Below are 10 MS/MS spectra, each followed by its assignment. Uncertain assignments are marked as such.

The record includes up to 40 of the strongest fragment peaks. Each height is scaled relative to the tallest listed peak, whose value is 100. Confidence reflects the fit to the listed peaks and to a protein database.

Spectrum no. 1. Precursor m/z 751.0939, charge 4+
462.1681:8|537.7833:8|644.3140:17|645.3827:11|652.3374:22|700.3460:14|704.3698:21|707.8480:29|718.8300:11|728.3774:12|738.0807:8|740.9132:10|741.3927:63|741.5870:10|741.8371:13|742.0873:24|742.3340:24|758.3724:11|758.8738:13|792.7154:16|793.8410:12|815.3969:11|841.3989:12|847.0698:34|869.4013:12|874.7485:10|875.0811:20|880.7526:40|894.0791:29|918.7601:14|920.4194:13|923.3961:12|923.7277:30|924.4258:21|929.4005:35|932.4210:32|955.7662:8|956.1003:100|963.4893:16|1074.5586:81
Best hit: NDMTYNYANRQNTGSATQGPAYHGVNR at M+1, 85%
Modifications: none | Observed mass: 3000.346 Da (M+1 peak)
Ions assigned:
y14^2	707.8480
y15^2	758.3724
y16^2	815.3969
y20^3	700.3460
y22^3	792.7154
y23^3	847.0698
y24^3	880.7526
y25^3	924.4258
b4	462.1681
b13^2	793.8410
y15^2 isotope	758.8738

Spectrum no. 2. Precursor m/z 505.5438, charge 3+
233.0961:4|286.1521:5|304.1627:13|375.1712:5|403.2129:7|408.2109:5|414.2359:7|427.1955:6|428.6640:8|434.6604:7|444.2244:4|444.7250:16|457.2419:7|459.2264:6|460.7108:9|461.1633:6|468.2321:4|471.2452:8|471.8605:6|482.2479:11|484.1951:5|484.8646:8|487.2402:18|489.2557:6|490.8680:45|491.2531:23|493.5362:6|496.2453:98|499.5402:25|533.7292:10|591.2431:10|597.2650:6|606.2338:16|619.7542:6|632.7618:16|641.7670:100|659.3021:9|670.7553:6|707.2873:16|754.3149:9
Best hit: TMTDVVGNPEEER, carrying a calcium ion in place of two protons (+37.947 Da) at an undetermined site, 90%
Observed mass: 1513.610 Da
Ions assigned:
y2	304.1627
y7^2	434.6604
y8^2	484.1951
y9^2	533.7292
y10^2	591.2431
y11^2	641.7670
y12^2	707.2873
y12^3	471.8605
b2	233.0961
y2-18	286.1521
y11-18^2	632.7618
p-18^3	499.5402

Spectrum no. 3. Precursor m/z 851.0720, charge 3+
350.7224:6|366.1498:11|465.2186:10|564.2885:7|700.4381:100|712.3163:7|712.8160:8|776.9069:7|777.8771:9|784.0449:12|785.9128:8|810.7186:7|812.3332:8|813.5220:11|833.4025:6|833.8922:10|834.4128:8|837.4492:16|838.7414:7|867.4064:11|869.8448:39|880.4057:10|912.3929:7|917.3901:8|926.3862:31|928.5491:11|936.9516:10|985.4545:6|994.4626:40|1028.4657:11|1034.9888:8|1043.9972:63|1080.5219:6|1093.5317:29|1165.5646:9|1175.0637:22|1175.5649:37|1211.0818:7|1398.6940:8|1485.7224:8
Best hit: MAYVVDLDDEYADTDIPTTLIR plus a sodium ion in place of a proton (+21.982 Da), site not determined, 40%
Observed mass: 2550.194 Da
Ions assigned:
y6	700.4381
y6^2	350.7224
y7	813.5220
y8	928.5491
y15^2	880.4057
y16^2	936.9516
y17^2	994.4626
y18^2	1043.9972
y19^2	1093.5317
y20^2	1175.0637
b3	366.1498
b4	465.2186
b5	564.2885
y17-18^2	985.4545
y18-18^2	1034.9888
y20^2 isotope	1175.5649

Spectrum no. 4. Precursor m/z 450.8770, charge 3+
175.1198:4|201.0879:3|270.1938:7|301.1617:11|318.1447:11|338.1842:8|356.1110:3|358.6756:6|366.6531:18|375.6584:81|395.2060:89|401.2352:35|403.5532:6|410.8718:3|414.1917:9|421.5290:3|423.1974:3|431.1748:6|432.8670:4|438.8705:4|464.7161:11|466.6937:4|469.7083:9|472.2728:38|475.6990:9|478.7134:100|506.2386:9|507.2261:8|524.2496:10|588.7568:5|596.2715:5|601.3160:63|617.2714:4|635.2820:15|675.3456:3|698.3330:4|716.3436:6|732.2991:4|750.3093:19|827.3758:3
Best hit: RLMAEDE(-h2o)EGYR, 90%
Modifications: dehydration on E7 | Observed mass: 1349.609 Da
Ions assigned:
y1	175.1198
y2	338.1842
y3	395.2060
y4	524.2496
y5	635.2820
y5^2	318.1447
y6	750.3093
y6^2	375.6584
y8^2	475.6990
b2	270.1938
b3	401.2352
b4	472.2728
b5	601.3160
b5^2	301.1617
b6	716.3436
b6^2	358.6756
b7	827.3758
b7^2	414.1917
b8^2	478.7134
b9^2	507.2261
b10^2	588.7568
y4-18	506.2386
y5-18	617.2714
y6-18	732.2991
y6-18^2	366.6531
y7-18^2	431.1748
y8-18^2	466.6937
b6-18	698.3330
b8-18^2	469.7083
AE internal	201.0879
EDE(-h2o) internal	356.1110

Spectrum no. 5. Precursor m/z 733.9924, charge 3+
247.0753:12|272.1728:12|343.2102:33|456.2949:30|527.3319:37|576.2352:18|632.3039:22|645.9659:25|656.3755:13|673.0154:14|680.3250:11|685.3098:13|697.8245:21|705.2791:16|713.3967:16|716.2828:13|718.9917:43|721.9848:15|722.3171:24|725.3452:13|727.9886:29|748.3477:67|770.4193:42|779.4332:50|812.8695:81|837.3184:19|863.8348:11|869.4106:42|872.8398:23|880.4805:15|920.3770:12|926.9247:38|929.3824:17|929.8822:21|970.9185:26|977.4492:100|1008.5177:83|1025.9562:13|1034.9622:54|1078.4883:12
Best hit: MDTDLETMDLDQGGEALAPR and a sodium ion in place of a proton (+21.982 Da), position not fixed by the fragments, 90%
Observed mass: 2198.955 Da
Ions assigned:
y2	272.1728
y3	343.2102
y4	456.2949
y5	527.3319
y6	656.3755
y7	713.3967
y8	770.4193
y12^2	632.3039
y13^2	697.8245
y14^2	748.3477
y15^2	812.8695
y16^2	869.4106
y17^2	926.9247
y18^2	977.4492
y19^2	1034.9622
b2	247.0753
b5	576.2352
b6	705.2791
y19-18^2	1025.9562
p-18^3	727.9886

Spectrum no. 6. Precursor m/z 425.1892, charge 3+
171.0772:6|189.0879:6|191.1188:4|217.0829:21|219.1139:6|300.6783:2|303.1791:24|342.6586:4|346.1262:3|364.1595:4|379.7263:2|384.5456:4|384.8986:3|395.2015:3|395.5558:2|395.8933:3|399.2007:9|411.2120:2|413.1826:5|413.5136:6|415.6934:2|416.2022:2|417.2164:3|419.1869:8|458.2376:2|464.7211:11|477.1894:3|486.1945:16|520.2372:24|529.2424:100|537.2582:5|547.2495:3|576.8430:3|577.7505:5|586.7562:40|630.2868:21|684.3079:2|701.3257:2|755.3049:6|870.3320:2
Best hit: TDEMLHT(fo)DQR, 90%
Modifications: formylation on T7 | Observed mass: 1272.546 Da
Ions assigned:
y2	303.1791
y4	547.2495
y5	684.3079
y5^2	342.6586
y6^2	399.2007
y7^2	464.7211
y8^2	529.2424
y9^2	586.7562
b2	217.0829
b3	346.1262
b6^2	364.1595
b8^2	486.1945
y8-18^2	520.2372
y9-18^2	577.7505
b8-18^2	477.1894
a2	189.0879
p-18^3	419.1869

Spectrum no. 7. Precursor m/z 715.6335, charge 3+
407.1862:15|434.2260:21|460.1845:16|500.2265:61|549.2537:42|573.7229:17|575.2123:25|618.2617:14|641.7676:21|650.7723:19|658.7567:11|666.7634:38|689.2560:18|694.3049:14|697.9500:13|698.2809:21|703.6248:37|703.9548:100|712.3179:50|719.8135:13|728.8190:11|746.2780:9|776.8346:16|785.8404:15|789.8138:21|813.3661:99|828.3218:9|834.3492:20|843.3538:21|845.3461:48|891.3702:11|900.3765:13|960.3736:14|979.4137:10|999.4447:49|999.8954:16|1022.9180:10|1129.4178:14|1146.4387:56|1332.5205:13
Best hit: Q(-nh3)YANDNGVDGEWTYDDATK, 45% or QYAN(-nh3)DNGVDGEWTYDDATK, 20% or QYANDN(-nh3)GVDGEWTYDDATK, 5%
The peaks do not settle the modification site.
Observed mass: 2143.879 Da
Ions assigned (top candidate):
y4	434.2260
y5	549.2537
y6	712.3179
y7	813.3661
y7^2	407.1862
y8	999.4447
y8^2	500.2265
y11^2	650.7723
y13^2	728.8190
y14^2	785.8404
y15^2	843.3538
y16^2	900.3765
b4	460.1845
b5	575.2123
b6	689.2560
b7	746.2780
b8	845.3461
b9	960.3736
b11	1146.4387
b12	1332.5205
y6-18	694.3049
y11-18^2	641.7676
y13-18^2	719.8135
y14-18^2	776.8346
y15-18^2	834.3492
y16-18^2	891.3702
b8-17	828.3218
b11-17	1129.4178

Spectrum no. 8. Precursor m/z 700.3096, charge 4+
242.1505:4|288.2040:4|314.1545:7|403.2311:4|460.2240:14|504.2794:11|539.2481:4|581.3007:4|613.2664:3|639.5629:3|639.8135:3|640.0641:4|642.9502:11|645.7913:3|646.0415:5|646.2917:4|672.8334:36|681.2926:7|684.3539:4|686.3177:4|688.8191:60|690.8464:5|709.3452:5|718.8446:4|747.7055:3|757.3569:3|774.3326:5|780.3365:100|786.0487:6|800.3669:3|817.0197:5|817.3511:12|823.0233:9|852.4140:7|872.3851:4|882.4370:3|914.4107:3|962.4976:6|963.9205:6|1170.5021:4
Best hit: MSIQPAEDPDDYDDGFSMKHTATAR, 90%
Modifications: none | Observed mass: 2797.209 Da
Ions assigned:
y14^2	800.3669
y17^2	963.9205
y17^3	642.9502
y18^3	681.2926
y21^3	780.3365
y22^3	823.0233
y23^4	645.7913
b4	460.2240
b7	757.3569
b8	872.3851
b3-18	314.1545
IQ internal	242.1505
y23^4 isotope	646.0415
y23^4 2nd isotope	646.2917

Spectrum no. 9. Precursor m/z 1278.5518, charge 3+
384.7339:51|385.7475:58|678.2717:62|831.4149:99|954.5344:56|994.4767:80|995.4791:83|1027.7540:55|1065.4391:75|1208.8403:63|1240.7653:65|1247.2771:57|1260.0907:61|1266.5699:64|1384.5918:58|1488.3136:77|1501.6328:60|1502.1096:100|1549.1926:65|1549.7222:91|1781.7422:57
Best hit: QPSGGQMHSGVGSYQQNSM(ox)GSYGPQ(deam)GSQYGPQGGYPR, 25% or QPSGGQM(ox)HSGVGSYQQNSMGSYGPQ(deam)GSQYGPQGGYPR, 15% or QPSGGQMHSGVGSYQQN(deam)SM(ox)GSYGPQGSQYGPQGGYPR, 5%
The peaks do not settle the modification site.
Observed mass: 3832.634 Da
Ions assigned (top candidate):
y8	831.4149
y9	994.4767
y12	1266.5699
y15	1549.7222
y26^2	1384.5918
b15	1501.6328
b29^2	1502.1096
b35^2	1781.7422
y9 isotope	995.4791

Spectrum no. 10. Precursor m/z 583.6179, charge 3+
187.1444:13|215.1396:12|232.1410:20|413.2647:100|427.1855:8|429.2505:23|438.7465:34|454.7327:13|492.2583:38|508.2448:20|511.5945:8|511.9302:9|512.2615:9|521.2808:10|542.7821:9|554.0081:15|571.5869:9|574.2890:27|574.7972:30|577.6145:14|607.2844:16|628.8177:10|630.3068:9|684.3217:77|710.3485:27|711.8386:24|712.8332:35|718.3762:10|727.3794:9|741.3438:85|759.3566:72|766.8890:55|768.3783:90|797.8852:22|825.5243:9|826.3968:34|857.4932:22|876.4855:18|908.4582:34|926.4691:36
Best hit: PGLGGPGPGPGASEDRDGR, 90%
Modifications: none | Observed mass: 1747.832 Da
Ions assigned:
y2	232.1410
y12^2	607.2844
y14^2	684.3217
y15^2	712.8332
y16^2	741.3438
y17^2	797.8852
y18^2	826.3968
b17^2	759.3566
p-18^3	577.6145

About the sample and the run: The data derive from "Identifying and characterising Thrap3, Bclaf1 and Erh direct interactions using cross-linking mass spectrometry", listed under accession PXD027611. Taxon: Mus musculus. Nuclear extract anti-ARID1A IP on Protein G Dynabeads, on-bead DSSO cross-linking, Tris quench, LysC/trypsin digestion, high-pH reversed-phase fractionation (8 fractions), nanoLC C18 Orbitrap Lumos, CID-MS2/MS3 targeted on DSSO mass difference. Conditions of this sample: strain: mouse embryonic stem cells; material: nuclear extract; treatment: DSSO cross-linking; extract: anti-ARID1A immunoprecipitation, high-pH reversed-phase fractionated. The digest was prepared with trypsin. How were the spectra acquired? On Orbitrap Fusion Lumos, using CID.